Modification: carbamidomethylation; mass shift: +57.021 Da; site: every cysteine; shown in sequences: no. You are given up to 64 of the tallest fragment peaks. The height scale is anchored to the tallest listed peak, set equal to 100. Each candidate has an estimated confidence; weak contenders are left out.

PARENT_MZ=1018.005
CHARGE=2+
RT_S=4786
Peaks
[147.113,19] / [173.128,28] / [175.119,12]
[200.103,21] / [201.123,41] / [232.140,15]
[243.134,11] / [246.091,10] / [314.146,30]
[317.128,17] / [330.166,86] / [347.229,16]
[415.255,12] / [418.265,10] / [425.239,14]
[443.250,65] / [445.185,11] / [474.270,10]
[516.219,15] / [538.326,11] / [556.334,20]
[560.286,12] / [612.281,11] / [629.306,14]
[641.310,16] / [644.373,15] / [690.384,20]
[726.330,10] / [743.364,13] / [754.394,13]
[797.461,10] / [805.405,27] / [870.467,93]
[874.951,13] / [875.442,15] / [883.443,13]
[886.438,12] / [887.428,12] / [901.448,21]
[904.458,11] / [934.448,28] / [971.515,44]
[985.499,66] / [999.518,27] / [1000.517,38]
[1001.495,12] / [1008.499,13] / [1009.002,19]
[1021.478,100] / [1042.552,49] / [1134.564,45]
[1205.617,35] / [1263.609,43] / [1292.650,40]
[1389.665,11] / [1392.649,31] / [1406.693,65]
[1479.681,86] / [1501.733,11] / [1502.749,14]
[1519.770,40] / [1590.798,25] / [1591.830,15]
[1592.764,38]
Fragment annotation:
  1021.478 y10
  1479.681 y14
  330.166 b3
  443.250 b4
  1134.564 y11
  1263.609 y12
  201.123 b2
  1592.764 y15
  1392.649 y13
  934.448 y9
  173.128 a2
  805.405 y8
  901.448 b8
  556.334 b5
  690.384 y7
  1009.002 p-H2O^2+
  147.113 y1
  347.229 y3
  425.239 b4-H2O
  754.394 b7-H2O
  883.443 b8-H2O
  415.255 a4
  243.134 int IE
  538.326 b5-H2O
  418.265 y4
Peptide candidates:
1. SIEILSEEISEDGNTATVK, high
Modifications: none
Elemental formula: C85H143N21O36
Intensity explained: 48%
Bond coverage: 14 of 18
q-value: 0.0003

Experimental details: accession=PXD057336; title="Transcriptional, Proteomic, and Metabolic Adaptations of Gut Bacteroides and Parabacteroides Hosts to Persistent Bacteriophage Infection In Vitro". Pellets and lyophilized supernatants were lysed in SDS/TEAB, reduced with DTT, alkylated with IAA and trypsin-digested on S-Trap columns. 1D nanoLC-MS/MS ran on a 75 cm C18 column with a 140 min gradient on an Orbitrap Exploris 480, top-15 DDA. Digested with trypsin. Acquired on Orbitrap Exploris 480 with HCD.